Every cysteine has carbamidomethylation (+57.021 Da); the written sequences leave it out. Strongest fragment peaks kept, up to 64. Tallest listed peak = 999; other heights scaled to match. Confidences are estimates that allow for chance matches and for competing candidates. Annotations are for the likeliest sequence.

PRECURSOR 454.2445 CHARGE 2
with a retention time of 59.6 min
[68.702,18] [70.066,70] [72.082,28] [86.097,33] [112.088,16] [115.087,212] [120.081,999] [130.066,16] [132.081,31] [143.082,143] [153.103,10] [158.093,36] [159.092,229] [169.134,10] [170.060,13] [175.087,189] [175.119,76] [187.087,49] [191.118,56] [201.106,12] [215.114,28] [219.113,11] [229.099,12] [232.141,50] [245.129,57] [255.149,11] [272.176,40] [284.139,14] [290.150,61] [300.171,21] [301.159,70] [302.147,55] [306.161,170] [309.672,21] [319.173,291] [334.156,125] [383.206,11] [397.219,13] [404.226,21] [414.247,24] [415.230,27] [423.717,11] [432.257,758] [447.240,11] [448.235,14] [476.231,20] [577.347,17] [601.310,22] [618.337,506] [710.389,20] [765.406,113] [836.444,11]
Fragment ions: 175.119 y1, 232.141 y2, 319.173 y3, 432.257 y4, 618.337 y5, 309.672 y5++, 765.406 y6, 383.206 y6++, 836.444 y7, 143.082 b2, 290.150 b3, 476.231 b4, 158.093 y1-NH3, 215.114 y2-NH3, 301.159 y3-H2O, 302.147 y3-NH3, 414.247 y4-H2O, 415.230 y4-NH3, 601.310 y5-NH3, 115.087 a2, 448.235 a4, 191.118 int. AF-CO, 219.113 int. AF, 272.176 int. WL-CO, 300.171 int. WL, 306.161 int. FW-CO, 334.156 int. FW, 447.240 int. FWL, 86.097 imm(L/I), 112.088 imm(R-NH3), 120.081 imm(F), 159.092 imm(W)
Best hit: AAFWLSGR (prob. 0.99)
PTMs: none
Elemental formula: C43H62N12O10
Precursor mass error: +3.6 ppm
Matched intensity: 87%
Protein: Phenylalanine--tRNA ligase alpha subunit (pheS, Q6LX56)

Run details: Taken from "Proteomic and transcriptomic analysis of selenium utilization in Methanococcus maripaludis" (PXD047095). Taxon: Methanococcus maripaludis. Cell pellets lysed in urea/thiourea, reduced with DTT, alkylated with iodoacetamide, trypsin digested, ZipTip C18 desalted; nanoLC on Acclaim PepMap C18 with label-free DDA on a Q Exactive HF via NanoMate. Recorded for this sample: strain: JJ (DSM 2067); genome: CP026606; material: cells; medium: McSe medium. Digested with trypsin. Ion dissociation was performed by HCD.